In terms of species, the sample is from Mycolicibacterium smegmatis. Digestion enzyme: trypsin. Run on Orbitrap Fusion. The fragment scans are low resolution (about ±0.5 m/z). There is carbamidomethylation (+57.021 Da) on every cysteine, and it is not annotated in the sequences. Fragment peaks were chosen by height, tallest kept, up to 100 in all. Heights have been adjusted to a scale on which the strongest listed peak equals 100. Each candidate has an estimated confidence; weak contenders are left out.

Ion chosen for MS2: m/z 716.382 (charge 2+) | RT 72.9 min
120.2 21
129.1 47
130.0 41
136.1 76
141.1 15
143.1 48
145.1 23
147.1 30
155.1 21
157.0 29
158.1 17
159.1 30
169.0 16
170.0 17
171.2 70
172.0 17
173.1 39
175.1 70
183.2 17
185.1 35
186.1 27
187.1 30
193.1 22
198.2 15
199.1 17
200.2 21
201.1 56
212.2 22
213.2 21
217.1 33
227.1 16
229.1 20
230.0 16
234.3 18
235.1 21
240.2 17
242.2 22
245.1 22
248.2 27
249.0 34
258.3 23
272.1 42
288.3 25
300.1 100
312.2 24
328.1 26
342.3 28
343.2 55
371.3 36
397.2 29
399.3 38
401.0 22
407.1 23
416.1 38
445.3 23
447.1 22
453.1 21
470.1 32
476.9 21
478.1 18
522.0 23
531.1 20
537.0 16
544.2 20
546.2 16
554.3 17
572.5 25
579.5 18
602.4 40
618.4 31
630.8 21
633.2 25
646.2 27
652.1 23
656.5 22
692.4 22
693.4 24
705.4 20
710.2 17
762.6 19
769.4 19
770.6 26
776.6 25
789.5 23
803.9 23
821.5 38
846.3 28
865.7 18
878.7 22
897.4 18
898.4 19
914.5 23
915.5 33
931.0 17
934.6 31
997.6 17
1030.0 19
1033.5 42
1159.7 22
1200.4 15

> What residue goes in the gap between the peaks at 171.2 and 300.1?
The residue matching the gap of 128.9 is glutamate (E), residue mass 129.0.

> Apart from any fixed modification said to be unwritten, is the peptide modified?
No modification to report.

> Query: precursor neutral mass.
Multiplying (m/z − 1.00728) by 2 gives a neutral mass of 1430.749 Da.

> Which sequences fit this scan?
VAEVVLETLDDTK
Conf.: confident, 99%

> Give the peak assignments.
y1-18 (129.1); a2 (143.1); y1 (147.1); b2 (171.2); y2 (248.2); a3 (272.1); b3 (300.1); a4 (371.3); b4 (399.3); y6 (692.4); y7 (821.5); y8 (934.6); y9 (1033.5)